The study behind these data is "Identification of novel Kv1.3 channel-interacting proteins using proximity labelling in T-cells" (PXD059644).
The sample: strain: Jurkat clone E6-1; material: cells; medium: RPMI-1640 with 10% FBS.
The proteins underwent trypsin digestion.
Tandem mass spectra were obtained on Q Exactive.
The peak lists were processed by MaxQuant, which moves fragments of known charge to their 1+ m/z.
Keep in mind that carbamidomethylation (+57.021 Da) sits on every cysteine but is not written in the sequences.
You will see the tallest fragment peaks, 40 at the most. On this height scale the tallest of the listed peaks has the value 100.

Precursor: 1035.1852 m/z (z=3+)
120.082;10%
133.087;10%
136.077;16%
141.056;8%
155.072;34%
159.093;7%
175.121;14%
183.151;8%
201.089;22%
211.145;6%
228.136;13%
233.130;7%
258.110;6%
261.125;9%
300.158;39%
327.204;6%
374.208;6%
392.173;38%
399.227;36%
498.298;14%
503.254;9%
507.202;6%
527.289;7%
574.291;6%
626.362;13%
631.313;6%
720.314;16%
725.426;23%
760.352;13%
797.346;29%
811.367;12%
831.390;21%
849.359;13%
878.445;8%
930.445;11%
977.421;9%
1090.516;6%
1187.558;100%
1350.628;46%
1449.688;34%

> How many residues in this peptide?
29 residues in total.

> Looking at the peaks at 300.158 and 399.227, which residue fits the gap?
Gap 99.069: valine (V), residue mass 99.068.

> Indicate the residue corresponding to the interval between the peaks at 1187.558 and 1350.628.
Gap of 163.070 observed, consistent with residue mass 163.063 for tyrosine (Y).

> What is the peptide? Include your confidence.
AEVVVQVPYLEAGEAVVYPLQEAAADGCR
Confidence: near certain, 99%

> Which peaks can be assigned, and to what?
y11 = 1187.558, y12 = 1350.628, b3 = 300.158, y3 = 392.173, b4 = 399.227, y13 = 1449.688, b7 = 725.426, b2 = 201.089, imm(Y) = 136.077, y7 = 720.314, b5 = 498.298, y1 = 175.121, b6 = 626.362, internal VQ = 228.136, y8 = 849.359, y18-NH3^2 = 930.445, y9 = 977.421, internal PY = 261.125, internal PYLE = 503.254, internal PL-CO = 183.151, internal PY-CO = 233.130, y4 = 507.202, internal PL = 211.145, internal VVQ = 327.204, internal QE = 258.110, internal PYLEA = 574.291, internal PYL = 374.208, internal PYLEAG = 631.313

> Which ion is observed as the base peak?
The peak at m/z 1187.558 belongs to y11, i.e. the last 11 residues (PLQEAAADGCR), charge 1+.

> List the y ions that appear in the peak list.
y1, y3, y4, y7, y8, y9, y11, y12 and y13.

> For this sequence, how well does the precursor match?
Calc. m/z 1035.1850, error +0.2 ppm.

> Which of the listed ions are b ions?
b2, b3, b4, b5, b6 and b7.